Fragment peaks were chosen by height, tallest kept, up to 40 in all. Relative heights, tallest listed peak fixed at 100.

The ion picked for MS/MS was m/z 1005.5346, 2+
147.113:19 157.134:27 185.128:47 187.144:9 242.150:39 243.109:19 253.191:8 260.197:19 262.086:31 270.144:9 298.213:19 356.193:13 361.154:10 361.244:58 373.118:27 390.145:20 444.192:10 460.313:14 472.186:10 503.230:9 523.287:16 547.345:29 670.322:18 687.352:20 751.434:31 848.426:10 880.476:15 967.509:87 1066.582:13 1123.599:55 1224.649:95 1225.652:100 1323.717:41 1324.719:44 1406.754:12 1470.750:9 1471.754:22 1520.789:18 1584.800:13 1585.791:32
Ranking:
#1 ALIQNM(ox)VTGVSEGFSVTLK | 0.99
Mods: oxidation on M6 | Formula: C88H148N22O29S | Error: +2.1 ppm | Intensity explained: 88% | Bonds covered: 16 of 18 | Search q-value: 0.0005 | Protein's organism: Coprothermobacter proteolyticus | Observed mass: 2009.055 Da | Order not shown by the fragments: A1-L2, G13-F14
Annotated peaks: 1225.65 (y12 13C); 1224.65 (y12); 967.51 (y9); 361.24 (y3); 1123.60 (y11); 185.13 (b2); 1324.72 (y13 13C); 1323.72 (y13); 242.15 (IQ internal); 262.09 (NM(ox) internal); 751.43 (y7); 547.35 (y5); 157.13 (a2); 687.35 (b6); 390.15 (QNM(ox) internal); 147.11 (y1); 298.21 (b3); 260.20 (y2); 243.11 (QN internal); 1520.79 (y15-CH4SO); 670.32 (b6-NH3); 523.29 (b5-NH3); 880.48 (y8); 460.31 (y4); 356.19 (IQN internal); 1584.80 (y15); 1066.58 (y10); 1406.75 (y14-CH4SO); 361.15 (NM(ox)V internal); 503.23 (IQNM(ox) internal); 1470.75 (y14)

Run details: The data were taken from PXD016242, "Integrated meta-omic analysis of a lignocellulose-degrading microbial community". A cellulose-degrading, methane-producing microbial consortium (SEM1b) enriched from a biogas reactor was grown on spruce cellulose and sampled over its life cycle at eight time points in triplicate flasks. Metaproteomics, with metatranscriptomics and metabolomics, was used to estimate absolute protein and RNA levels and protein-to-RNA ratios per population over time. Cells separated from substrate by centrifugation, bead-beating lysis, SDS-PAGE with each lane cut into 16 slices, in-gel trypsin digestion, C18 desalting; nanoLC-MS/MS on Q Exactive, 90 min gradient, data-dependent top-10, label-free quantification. Conditions of this sample: organism: SEM1b microbial consortium (Ruminiclostridium thermocellum, Coprothermobacter proteolyticus, Methanothermobacter thermautotrophicus and others); material: cells from culture; medium: spruce cellulose medium; time: 13 h. The protein sample was treated with trypsin for digestion. The peptide ions were fragmented by HCD; the mass spectrometer was Q Exactive.